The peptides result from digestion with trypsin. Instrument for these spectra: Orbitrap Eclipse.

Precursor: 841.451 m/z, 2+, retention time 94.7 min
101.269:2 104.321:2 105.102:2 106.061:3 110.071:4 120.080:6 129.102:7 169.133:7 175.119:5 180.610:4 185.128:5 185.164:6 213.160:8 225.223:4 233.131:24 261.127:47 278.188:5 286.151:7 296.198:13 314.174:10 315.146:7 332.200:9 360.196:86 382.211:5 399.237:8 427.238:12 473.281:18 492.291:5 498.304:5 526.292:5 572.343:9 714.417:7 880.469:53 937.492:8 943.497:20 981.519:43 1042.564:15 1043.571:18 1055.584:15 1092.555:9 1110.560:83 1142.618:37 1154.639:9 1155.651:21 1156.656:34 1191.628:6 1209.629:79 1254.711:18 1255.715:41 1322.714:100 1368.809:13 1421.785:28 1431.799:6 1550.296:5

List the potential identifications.
1) M[Oxidation]LVLVETPAGYGLFR (prob. 0.99)

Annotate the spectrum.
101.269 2 ?
104.321 2 ?
105.102 2 ?
106.061 3 ?
110.071 4 ?
120.080 6 Imm-F
129.102 7 ?
169.133 7 ?
175.119 5 y1
180.610 4 ?
185.128 5 ?
185.164 6 internal-LV-CO
213.160 8 internal-LV
225.223 4 ?
233.131 24 a2
261.127 47 b2
278.188 5 ?
286.151 7 ?
296.198 13 b3-CH4SO
314.174 10 ?
315.146 7 ?
332.200 9 a3
360.196 86 b3
382.211 5 ?
399.237 8 ?
427.238 12 ?
473.281 18 b4
492.291 5 y4
498.304 5 ?
526.292 5 ?
572.343 9 b5
714.417 7 ?
880.469 53 y8
937.492 8 ?
943.497 20 ?
981.519 43 y9
1042.564 15 ?
1043.571 18 ?
1055.584 15 ?
1092.555 9 y10-H2O
1110.560 83 y10
1142.618 37 ?
1154.639 9 ?
1155.651 21 ?
1156.656 34 ?
1191.628 6 y11-H2O
1209.629 79 y11
1254.711 18 ?
1255.715 41 ?
1322.714 100 y12
1368.809 13 ?
1421.785 28 y13
1431.799 6 ?
1550.296 5 ?

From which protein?
Nucleolar protein 5, putative (TGME49_205510, S8F8S4), residues 1 to 15.